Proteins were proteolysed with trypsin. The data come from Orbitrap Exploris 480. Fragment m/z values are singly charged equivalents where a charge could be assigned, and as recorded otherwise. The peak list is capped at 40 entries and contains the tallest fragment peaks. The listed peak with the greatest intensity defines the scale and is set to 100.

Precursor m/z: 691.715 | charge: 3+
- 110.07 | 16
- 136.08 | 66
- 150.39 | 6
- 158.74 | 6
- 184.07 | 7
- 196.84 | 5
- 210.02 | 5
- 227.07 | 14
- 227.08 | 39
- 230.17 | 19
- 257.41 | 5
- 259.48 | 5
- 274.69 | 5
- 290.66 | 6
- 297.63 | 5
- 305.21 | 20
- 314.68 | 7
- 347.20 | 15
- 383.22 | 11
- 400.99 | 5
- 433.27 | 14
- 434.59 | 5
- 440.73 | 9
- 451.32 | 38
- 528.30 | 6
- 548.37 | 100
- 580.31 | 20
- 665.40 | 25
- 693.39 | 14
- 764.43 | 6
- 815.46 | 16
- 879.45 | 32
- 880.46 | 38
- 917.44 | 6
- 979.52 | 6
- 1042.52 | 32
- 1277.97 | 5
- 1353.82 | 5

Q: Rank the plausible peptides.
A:
#1 [TMTpro]-QM[Oxidation]IADYLAANNPK[TMTpro]	99%

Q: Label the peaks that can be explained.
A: 136.08 = imm. Y, 274.69 = y2++, 305.21 = tag ion, 433.27 = b1, 451.32 = y1, 548.37 = y2, 580.31 = b2, 665.40 = a3, 693.39 = b3, 764.43 = b4, 815.46 = b5-CH4SO, 879.45 = b5, 1042.52 = b6

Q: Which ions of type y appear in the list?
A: y1 and y2.

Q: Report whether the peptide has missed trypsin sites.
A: None present.

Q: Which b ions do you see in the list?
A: b1, b2, b3, b4, b5 and b6.

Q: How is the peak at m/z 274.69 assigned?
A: The peak at m/z 274.69 is assigned to y2++, which represents the last 2 residues (PK), charge 2+.